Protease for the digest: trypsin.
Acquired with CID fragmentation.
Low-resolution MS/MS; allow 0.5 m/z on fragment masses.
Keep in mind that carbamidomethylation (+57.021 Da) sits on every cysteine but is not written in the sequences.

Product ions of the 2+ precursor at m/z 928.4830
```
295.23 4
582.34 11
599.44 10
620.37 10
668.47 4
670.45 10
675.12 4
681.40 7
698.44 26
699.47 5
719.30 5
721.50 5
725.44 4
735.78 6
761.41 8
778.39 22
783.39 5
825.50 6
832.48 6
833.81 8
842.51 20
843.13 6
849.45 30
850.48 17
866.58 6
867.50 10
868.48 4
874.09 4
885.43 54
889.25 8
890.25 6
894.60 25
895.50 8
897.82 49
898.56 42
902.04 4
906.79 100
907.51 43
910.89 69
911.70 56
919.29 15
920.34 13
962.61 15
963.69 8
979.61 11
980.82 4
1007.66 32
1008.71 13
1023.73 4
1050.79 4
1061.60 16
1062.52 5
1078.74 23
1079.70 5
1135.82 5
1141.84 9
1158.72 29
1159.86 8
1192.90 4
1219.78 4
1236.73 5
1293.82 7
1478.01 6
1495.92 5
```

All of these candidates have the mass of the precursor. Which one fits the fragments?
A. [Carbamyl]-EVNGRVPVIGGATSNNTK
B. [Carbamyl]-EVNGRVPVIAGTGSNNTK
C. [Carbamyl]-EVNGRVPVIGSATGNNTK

B, peptide [Carbamyl]-EVNGRVPVIAGTGSNNTK.

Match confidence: fairly high, 85%
Assigned peaks: {"b9": 1007.66, "y9": 849.45, "y12": 1158.72, "b6": 698.44, "b8": 894.60, "b10": 1078.74, "y8 or b7-NH3": 778.39, "y17++": 842.51, "y9 isotope": 850.48, "y11": 1061.60, "y10": 962.61, "b9 isotope": 1008.71, "a9": 979.61, "b5-NH3": 582.34, "a6": 670.45, "y6": 620.37, "b5": 599.44, "y10 isotope": 963.69, "y12 isotope": 1159.86, "b8 isotope": 895.50, "y8-NH3": 761.41, "b6-NH3": 681.40, "b13": 1293.82, "a8": 866.58, "y9-NH3": 832.48, "b10 isotope": 1079.70, "y7": 721.50, "b6 isotope": 699.47, "b12": 1236.73, "y11 isotope": 1062.52, "b11": 1135.82, "a10": 1050.79, "b12-NH3": 1219.78}